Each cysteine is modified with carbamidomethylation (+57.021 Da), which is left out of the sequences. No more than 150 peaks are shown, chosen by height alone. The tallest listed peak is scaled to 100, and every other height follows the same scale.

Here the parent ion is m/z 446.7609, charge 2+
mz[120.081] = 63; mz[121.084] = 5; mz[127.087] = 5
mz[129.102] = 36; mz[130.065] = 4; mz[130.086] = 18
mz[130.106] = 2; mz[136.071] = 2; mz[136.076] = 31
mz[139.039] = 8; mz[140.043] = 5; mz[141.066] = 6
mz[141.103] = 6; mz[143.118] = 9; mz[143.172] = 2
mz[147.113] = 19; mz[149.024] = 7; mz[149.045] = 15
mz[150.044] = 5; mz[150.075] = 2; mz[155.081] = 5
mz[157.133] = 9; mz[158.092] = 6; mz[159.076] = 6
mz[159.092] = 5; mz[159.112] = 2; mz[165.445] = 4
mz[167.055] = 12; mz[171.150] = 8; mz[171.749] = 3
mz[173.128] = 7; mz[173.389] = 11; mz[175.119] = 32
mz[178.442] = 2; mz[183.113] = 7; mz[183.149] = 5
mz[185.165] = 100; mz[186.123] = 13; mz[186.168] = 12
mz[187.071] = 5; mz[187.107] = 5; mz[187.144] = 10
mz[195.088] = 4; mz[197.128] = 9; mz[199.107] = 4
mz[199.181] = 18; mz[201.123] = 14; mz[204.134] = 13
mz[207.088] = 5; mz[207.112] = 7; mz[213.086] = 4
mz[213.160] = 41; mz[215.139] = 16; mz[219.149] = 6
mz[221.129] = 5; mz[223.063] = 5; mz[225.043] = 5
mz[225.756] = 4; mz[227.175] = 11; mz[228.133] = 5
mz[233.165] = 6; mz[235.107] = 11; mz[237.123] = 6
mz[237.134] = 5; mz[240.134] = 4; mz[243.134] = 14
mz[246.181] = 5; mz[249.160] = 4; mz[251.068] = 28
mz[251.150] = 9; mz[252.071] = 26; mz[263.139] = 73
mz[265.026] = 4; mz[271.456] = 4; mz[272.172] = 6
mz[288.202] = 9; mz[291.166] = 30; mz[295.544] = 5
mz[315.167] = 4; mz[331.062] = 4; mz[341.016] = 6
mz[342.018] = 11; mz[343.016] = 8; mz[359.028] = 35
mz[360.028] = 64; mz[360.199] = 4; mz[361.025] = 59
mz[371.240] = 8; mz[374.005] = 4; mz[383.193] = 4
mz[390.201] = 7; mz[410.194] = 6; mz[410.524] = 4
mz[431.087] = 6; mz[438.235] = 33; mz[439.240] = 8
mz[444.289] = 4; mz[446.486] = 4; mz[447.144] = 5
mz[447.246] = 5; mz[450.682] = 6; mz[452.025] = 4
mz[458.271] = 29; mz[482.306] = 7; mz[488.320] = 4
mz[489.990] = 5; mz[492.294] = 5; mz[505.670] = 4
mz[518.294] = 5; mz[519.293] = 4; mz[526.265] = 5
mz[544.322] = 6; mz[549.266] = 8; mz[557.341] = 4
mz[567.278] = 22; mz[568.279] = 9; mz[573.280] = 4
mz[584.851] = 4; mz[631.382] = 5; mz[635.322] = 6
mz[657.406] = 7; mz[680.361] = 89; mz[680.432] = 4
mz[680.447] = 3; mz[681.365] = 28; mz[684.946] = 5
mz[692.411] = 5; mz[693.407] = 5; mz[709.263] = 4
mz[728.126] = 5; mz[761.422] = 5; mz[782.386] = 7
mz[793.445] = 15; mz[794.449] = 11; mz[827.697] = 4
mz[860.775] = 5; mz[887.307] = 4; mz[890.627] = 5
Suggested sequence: VLLEFSGK - 0.70 / VILEFSGK - 0.25
Leucine and isoleucine cannot be told apart here.
Peak annotations under the best match: 147.11 = y1 | 204.13 = y2 | 291.17 = y3 | 438.24 = y4 | 567.28 = y5 | 680.36 = y6 | 793.45 = y7 | 213.16 = b2 | 129.10 = y1-H2O | 130.09 = y1-NH3 | 186.12 = y2-H2O | 187.11 = y2-NH3 | 549.27 = y5-H2O | 185.17 = a2 | 390.20 = internal-LEF | 120.08 = immonium F | 121.08 = immonium F 13C | 130.11 = y1-H2O 13C | 186.17 = a2 13C | 439.24 = y4 13C | 568.28 = y5 13C | 681.37 = y6 13C | 794.45 = y7 13C
Probably co-isolated: NVHGINFVSPVR, 3+, precursor 446.91. Ions: 175.12 = y1 | 371.24 = y3 | 458.27 = y4 | 557.34 = y5 | 635.32 = b6

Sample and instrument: The sample: organism: human gut microbiota; material: fecal microbes (stool). Protein digestion was performed with trypsin. Acquired on Orbitrap Fusion with HCD.